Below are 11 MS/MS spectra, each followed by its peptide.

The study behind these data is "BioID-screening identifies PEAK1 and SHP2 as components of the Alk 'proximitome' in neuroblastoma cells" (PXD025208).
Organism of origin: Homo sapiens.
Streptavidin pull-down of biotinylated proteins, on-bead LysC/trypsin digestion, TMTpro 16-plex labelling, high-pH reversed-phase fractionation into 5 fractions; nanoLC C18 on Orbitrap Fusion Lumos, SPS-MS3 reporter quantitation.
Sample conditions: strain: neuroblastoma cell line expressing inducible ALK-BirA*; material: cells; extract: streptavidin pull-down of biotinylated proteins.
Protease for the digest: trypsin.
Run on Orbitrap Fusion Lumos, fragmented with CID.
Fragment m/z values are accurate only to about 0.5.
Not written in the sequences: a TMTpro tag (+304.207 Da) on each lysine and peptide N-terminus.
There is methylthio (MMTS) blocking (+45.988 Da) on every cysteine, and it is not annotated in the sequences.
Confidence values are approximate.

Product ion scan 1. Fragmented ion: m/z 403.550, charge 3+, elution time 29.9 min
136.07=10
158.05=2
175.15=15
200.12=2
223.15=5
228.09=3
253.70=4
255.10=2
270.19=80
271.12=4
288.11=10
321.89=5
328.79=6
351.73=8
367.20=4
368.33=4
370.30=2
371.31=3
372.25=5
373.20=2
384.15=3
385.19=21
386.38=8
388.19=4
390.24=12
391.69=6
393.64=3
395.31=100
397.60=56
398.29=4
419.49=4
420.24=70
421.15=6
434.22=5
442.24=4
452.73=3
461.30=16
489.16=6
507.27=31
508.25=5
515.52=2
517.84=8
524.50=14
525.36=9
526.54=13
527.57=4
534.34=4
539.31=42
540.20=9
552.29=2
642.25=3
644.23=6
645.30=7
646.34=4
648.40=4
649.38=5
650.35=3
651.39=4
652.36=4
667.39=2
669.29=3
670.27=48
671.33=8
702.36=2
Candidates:
1. DSYHNLR (99%)
Ions assigned:
ion	m/z
y1	175.15
y2	288.11
y4	539.31
y5	702.36
y5^2+	351.73
y6^2+	395.31
b1	420.24
b2	507.27
b3	670.27
b5^2+	461.30
b6^2+	517.84
y3-17	385.19
b3-18	652.36
y4^2+ or y2-18	270.19
parent-18^3+	397.60
immonium Y	136.07
y3-17 isotope	386.38
b1 isotope	421.15
b2 isotope	508.25
y4 isotope	540.20
b3 isotope	671.33

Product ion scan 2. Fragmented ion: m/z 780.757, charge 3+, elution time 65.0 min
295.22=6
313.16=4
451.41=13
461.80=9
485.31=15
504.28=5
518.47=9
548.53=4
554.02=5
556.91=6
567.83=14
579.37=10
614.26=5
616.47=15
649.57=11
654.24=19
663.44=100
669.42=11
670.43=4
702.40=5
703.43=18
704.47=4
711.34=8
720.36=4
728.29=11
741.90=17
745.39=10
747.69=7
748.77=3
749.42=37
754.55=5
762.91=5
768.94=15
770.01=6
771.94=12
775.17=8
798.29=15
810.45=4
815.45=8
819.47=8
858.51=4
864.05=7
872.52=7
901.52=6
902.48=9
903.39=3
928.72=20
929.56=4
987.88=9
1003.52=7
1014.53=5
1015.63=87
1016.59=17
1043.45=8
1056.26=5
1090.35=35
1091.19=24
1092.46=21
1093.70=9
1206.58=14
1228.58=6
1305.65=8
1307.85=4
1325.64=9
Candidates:
1. VLVSPTNPPGATSSCQK (99%)
Ions assigned:
ion	m/z
y1	451.41
y2	579.37
y3	728.29
y4	815.45
y5	902.48
y6	1003.52
y9	1228.58
y10	1325.64
y10^2+	663.44
y11^2+	720.36
y13^2+	819.47
b3	616.47
b4	703.43
b6	901.52
b7	1015.63
b8^2+	556.91
b11^2+	669.42
y13-18^2+	810.45
b13-18^2+	754.55
b15-18^2+	872.52
parent-18^3+	775.17
b4 isotope	704.47
y5 isotope	903.39
b7 isotope	1016.59

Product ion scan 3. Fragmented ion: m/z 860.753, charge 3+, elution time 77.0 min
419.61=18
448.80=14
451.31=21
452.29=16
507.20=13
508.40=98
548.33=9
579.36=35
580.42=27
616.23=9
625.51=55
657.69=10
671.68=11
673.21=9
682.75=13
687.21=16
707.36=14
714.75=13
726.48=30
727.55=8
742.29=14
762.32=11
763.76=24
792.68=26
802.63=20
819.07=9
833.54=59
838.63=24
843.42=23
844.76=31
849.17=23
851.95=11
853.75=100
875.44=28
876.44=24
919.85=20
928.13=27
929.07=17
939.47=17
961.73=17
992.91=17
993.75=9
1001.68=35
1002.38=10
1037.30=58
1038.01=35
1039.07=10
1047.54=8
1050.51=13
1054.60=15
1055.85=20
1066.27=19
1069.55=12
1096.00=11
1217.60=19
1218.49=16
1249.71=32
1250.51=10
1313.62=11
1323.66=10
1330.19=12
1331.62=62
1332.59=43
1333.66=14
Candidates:
1. TSTIMTDYNPNYCFAGK (99%)
Ions assigned:
ion	m/z
y1	451.31
y2	508.40
y3	579.36
y4	726.48
y5	875.44
y8	1249.71
y8^2+	625.51
y10^2+	763.76
b4	707.36
b6	939.47
b7	1054.60
b8	1217.60
b9	1331.62
b10^2+	714.75
b12^2+	853.75
b13^2+	928.13
b14^2+	1001.68
b15^2+	1037.30
b9-18	1313.62
y4 isotope	727.55
b8 isotope	1218.49
b9 isotope	1332.59

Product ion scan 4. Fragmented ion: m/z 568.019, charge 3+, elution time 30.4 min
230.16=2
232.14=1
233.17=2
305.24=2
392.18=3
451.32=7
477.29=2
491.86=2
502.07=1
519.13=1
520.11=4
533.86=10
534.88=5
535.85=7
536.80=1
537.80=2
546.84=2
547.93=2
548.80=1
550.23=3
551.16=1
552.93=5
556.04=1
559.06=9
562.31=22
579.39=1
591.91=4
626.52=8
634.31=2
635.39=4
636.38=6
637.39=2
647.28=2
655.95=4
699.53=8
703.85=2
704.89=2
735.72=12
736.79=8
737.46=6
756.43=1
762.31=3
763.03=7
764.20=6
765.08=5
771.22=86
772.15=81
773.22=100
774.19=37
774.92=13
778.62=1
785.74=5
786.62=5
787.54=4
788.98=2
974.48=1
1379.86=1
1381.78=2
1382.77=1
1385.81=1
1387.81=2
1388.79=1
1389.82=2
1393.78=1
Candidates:
1. SQNKGQK (90%)
Ions assigned:
ion	m/z
y1	451.32
y3	636.38
y5^2+	591.91
y6^2+	655.95
b1	392.18
b2	520.11
b3	634.31
b4^2+	533.86
b6^2+	626.52
y3 isotope	637.39

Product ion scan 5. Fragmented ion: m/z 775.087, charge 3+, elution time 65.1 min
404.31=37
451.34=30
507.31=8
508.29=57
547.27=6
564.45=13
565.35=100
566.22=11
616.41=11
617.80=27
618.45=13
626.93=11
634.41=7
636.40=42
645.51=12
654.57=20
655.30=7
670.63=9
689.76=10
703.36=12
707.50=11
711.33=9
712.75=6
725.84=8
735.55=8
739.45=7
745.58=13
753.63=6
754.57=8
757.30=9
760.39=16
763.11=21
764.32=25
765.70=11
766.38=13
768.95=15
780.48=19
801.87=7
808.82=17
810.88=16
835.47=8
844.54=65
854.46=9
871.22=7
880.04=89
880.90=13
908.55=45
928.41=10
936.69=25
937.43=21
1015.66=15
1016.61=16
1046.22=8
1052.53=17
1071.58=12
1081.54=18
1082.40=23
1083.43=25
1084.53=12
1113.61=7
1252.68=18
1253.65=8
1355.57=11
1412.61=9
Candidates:
1. VPATDTYSISGYGAAGGK (99%)
Ions assigned:
ion	m/z
y1	451.34
y2	508.29
y3	565.35
y4	636.40
y5	707.50
y6	764.32
y9	1071.58
b1	404.31
b7	1052.53
b9	1252.68
b9^2+	626.93
b10^2+	670.63
b12^2+	780.48
b13^2+	808.82
b14^2+	844.54
b15^2+	880.04
b16^2+	908.55
b17^2+	937.43
y3-18	547.27
b9-18^2+	617.80
b14-18^2+	835.47
y3 isotope	566.22

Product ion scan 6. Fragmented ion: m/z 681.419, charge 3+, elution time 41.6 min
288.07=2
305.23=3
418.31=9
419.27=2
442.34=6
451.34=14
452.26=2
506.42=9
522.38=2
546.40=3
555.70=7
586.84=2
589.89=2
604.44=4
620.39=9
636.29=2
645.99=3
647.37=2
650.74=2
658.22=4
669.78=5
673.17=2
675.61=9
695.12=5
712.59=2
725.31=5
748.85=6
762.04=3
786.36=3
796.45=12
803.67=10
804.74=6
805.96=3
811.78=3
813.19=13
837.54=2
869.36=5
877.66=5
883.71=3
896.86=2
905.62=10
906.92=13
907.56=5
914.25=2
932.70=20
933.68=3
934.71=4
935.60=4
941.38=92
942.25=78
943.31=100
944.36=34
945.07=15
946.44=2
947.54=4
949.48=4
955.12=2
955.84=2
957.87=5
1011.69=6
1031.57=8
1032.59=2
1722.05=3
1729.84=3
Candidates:
1. LQQEEVQKK (99%)
Ions assigned:
ion	m/z
y1	451.34
y2	883.71
y2^2+	442.34
y3	1011.69
y3^2+	506.42
y5^2+	620.39
y8^2+	813.19
b1	418.31
b2	546.40
b5	932.70
b6	1031.57
b8^2+	796.45
parent-18^3+	675.61
b1 isotope	419.27
y1 isotope	452.26
b5 isotope	933.68
b6 isotope	1032.59

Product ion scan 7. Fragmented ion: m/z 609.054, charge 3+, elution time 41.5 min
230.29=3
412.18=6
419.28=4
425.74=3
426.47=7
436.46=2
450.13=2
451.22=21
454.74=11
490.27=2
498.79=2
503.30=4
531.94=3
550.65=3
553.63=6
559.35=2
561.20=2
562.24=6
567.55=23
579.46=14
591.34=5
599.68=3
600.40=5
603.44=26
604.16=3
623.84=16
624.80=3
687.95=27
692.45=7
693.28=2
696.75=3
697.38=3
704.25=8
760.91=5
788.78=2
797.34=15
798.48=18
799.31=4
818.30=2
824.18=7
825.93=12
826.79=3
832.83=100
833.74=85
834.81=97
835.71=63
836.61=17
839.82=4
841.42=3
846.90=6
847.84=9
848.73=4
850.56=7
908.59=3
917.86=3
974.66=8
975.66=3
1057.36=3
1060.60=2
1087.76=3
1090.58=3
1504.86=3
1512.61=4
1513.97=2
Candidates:
1. NKGPQLQK (99%)
Ions assigned:
ion	m/z
y1	451.22
y2	579.46
y3	692.45
y6	974.66
y7^2+	704.25
b1	419.28
b2^2+	426.47
b3	908.59
b3^2+	454.74
b4^2+	503.30
b5^2+	567.55
b6^2+	623.84
b7^2+	687.95
parent-18^3+	603.44
y3 isotope	693.28
y6 isotope	975.66

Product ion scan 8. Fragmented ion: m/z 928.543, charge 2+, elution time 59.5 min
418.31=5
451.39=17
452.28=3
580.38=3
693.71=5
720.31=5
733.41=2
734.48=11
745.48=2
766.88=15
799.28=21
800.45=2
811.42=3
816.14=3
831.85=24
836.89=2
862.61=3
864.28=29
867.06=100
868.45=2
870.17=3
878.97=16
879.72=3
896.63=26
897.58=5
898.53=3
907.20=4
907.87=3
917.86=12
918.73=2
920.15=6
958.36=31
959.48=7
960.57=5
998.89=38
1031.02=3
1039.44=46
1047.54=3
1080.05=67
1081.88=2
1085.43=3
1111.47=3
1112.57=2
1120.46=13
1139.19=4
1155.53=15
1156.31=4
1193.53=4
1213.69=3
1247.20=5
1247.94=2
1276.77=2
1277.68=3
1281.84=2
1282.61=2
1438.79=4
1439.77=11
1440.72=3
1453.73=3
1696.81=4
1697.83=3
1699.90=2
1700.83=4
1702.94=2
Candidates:
1. LPEGPVPEGAGPK (90%)
Ions assigned:
ion	m/z
y1	451.39
y5	733.41
y6	862.61
y9	1155.53
y12	1438.79
b1	418.31
b6-18	879.72
y1 isotope	452.28

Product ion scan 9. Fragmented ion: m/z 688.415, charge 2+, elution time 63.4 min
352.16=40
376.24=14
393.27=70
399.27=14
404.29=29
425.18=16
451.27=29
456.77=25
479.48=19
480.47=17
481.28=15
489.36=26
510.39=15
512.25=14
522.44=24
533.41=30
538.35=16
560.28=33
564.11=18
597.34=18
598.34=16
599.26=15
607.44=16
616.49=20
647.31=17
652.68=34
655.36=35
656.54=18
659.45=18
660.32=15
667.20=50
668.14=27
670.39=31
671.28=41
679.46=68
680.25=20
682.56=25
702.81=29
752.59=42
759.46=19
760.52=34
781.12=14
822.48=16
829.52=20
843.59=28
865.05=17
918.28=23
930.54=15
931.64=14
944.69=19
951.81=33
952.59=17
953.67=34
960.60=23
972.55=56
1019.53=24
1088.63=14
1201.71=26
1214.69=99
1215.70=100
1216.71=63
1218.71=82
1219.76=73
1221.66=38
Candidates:
1. VENLSIQLR (99%)
Ions assigned:
ion	m/z
y5	616.49
y7	843.59
y8	972.55
b1	404.29
b2	533.41
b3	647.31
b4	760.52
b6	960.60
b7	1088.63
b8	1201.71
y3-17	399.27
b5-18	829.52
a1	376.24
parent-18^2+	679.46

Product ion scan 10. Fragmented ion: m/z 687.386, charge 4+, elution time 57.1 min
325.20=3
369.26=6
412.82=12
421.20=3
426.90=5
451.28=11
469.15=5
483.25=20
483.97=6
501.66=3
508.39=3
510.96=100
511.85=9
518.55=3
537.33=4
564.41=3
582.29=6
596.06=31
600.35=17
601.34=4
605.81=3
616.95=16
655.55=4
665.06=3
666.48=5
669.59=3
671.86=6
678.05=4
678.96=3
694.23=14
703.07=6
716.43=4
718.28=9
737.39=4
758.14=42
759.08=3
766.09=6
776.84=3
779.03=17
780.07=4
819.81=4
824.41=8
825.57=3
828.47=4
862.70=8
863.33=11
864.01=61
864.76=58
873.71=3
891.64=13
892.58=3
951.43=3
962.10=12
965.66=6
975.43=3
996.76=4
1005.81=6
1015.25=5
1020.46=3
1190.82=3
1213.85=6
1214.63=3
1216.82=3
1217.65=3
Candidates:
1. DKLPQPVQPDPVSHCK (99%)
Ions assigned:
ion	m/z
y1	451.28
y2	600.35
y3	737.39
y4	824.41
y4^2+	412.82
y6	1020.46
y6^2+	510.96
y8^2+	616.95
y11^2+	779.03
y13^2+	891.64
b3	965.66
b3^2+	483.25
b5	1190.82
b5^2+	596.06
b7^2+	694.23
b8^2+	758.14
b10^2+	864.01
b12^2+	962.10
b13^2+	1005.81
y2-18	582.29
y2 isotope	601.34
y4 isotope	825.57

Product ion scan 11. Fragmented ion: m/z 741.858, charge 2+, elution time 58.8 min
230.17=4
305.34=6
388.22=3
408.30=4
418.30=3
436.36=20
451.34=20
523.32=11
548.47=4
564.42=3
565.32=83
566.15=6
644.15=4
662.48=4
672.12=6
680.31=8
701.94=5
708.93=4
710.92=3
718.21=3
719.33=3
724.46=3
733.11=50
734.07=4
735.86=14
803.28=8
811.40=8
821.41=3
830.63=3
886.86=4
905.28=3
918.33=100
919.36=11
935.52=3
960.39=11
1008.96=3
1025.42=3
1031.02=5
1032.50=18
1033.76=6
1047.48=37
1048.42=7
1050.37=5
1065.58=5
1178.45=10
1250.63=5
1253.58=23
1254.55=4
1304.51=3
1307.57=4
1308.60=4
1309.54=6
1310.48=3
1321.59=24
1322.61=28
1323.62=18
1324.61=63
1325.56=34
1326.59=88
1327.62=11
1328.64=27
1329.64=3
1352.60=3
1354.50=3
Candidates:
1. MSCMDNK (99%)
Ions assigned:
ion	m/z
y1	451.34
y2	565.32
y3	680.31
y4	811.40
y5	960.39
y6	1047.48
b1	436.36
b2	523.32
b3	672.12
b4	803.28
b5	918.33
b6	1032.50
a1	408.30
parent-18^2+	733.11
y2 isotope	566.15
b5 isotope	919.36
y6 isotope	1048.42